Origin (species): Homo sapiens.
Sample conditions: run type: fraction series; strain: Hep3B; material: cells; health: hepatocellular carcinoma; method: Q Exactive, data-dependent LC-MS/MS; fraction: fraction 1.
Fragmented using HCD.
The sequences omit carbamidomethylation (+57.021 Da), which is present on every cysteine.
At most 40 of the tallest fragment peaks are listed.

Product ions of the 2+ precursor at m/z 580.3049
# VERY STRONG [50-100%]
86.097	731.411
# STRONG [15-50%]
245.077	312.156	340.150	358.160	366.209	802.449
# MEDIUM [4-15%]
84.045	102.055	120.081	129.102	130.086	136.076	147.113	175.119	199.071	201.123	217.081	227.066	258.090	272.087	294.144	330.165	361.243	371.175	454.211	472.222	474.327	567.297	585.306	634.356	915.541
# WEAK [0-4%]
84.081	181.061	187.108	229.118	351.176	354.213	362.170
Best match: EDLAPCITLK
Est. probability: 99%
Molecular formula: C50H86N12O17S
Precursor mass error: -0.2 ppm
Stretches of unproven order: E1-D2, T8-L9
Annotation:
E-H2O immonium	84.05
K-NH3 immonium	84.08
L/I immonium	86.10
a1	102.06
y1-H2O	129.10
y1-NH3	130.09
y1	147.11
int DL-CO	201.12
a2	217.08
b2-H2O	227.07
int DL	229.12
b2	245.08
int PC	258.09
a3	330.17
b3-H2O	340.15
b3	358.16
y3	361.24
y6++	366.21
int PCI	371.18
int PCIT	472.22
y4	474.33
int PCITL	585.31
y5	634.36
y6	731.41
y7	802.45
y8	915.54